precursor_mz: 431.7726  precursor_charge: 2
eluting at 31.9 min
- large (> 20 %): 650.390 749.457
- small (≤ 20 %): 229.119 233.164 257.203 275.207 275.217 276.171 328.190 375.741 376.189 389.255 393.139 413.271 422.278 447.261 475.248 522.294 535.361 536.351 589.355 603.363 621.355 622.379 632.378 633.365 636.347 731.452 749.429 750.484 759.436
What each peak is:
- y2, 275.207
- b3, 328.190
- internal DFL, 376.189
- internal FLK, 389.255
- a4, 447.261
- b4, 475.248
- y4, 535.361
- y5-H2O, 632.378
- y5-NH3, 633.365
- y5, 650.390
- y6-H2O, 731.452
- y6, 749.457
Sequence: IVDFLKK
P(correct): 0.99
Chemical formula: C42H71N9O10 | Error: -2.0 ppm | Backbone bonds with an ion: 5 of 6 | Protein: Nucleotidyltransferase family protein (D1631_02160, A0A3M7TCS5) | Organism: Chryseobacterium nematophagum | Measured neutral mass: 861.531 Da | Specificity: one end was not made by the enzyme | Order not shown by the fragments: none

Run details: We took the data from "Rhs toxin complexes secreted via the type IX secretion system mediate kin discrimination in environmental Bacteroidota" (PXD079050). The specimen is from Chryseobacterium nematophagum. Sample details: material: culture supernatant (secreted proteins); genotype: wild type; time: overnight culture; extract: TCA precipitation. The protein sample was treated with trypsin for digestion. The instrument in this experiment was timsTOF HT.